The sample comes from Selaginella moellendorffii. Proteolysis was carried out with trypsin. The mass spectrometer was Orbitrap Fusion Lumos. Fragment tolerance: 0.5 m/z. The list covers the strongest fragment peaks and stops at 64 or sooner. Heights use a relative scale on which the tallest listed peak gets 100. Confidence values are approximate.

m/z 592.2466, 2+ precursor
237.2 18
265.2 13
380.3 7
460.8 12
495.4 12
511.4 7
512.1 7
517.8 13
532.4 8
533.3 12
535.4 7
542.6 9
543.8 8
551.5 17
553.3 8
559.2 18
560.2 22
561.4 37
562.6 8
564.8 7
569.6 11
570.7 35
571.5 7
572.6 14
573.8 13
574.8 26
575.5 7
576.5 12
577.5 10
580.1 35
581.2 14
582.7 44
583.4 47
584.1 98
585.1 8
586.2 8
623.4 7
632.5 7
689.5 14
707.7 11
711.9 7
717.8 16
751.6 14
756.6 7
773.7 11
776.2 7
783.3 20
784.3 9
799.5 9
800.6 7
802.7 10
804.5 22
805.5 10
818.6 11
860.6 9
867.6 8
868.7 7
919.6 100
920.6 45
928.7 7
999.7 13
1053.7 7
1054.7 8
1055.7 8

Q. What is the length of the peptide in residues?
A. It has 11 residues.

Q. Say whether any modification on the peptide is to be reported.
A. No modifications to list.

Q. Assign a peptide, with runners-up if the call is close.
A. TYDDGAGDVDR
How sure: 0.99
Other possibilities: n/a

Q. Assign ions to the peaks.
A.
* 237.2 = a2+
* 265.2 = b2+
* 380.3 = b3+
* 495.4 = b4+
* 561.4 = y5+
* 583.4 = p-H2O++
* 623.4 = b6+
* 632.5 = y6+
* 689.5 = y7+
* 804.5 = y8+
* 805.5 = y8+ M+1
* 919.6 = y9+
* 920.6 = y9+ M+1

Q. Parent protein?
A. EF-hand domain-containing protein (SELMODRAFT_447866, D8T2X8), residues 81 to 91; the same sequence is also encoded elsewhere (other genes: 1).

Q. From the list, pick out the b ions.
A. b2, b3, b4 and b6.

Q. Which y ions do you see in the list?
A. y5, y6, y7, y8 and y9.